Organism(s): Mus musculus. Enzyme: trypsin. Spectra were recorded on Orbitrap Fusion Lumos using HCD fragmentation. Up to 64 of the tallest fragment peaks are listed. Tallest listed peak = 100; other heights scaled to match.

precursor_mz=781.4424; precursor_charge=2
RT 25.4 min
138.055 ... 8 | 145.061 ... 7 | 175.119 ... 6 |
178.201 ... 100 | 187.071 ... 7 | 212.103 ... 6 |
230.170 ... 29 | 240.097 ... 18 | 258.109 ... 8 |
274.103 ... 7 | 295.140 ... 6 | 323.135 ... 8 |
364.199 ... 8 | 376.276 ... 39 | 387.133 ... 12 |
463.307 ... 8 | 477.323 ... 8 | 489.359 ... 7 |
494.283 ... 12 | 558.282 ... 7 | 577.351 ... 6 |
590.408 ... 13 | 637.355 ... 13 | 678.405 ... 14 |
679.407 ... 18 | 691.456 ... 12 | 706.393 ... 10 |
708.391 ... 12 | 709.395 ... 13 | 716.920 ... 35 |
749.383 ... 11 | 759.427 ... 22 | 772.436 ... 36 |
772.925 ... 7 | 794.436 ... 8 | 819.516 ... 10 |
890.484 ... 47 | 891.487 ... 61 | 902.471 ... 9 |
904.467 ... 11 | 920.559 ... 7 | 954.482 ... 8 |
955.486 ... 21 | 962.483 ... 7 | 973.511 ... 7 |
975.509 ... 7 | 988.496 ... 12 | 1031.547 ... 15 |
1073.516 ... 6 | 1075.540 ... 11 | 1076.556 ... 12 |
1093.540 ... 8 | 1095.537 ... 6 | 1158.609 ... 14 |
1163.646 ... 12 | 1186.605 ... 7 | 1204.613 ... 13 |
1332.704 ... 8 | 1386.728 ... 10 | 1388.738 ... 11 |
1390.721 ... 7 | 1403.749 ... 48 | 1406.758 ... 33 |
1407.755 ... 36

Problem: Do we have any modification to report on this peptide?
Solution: Yes. Mods: a TMT 6/10/11-plex tag on K11.

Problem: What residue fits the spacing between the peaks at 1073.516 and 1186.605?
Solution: Taking the difference yields 113.089, in agreement with leucine or isoleucine (L/I), residue mass 113.084.

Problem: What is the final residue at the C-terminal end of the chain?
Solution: Lysine, K.

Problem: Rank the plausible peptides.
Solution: ELRENTQTTIK(tmt)
P(correct): 0.99
Could also be: none found

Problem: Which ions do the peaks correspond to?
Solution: intact tag 230.170, y_1 376.276, y_2 489.359, y_3 590.408, y_4 691.456, y_10²⁺ 716.920, precursor-H2O²⁺ 772.436, precursor-NH3²⁺ 772.925, y_5 819.516, y_6 920.559, b_9 1073.516, a_10 1158.609, y_8 1163.646, b_10 1186.605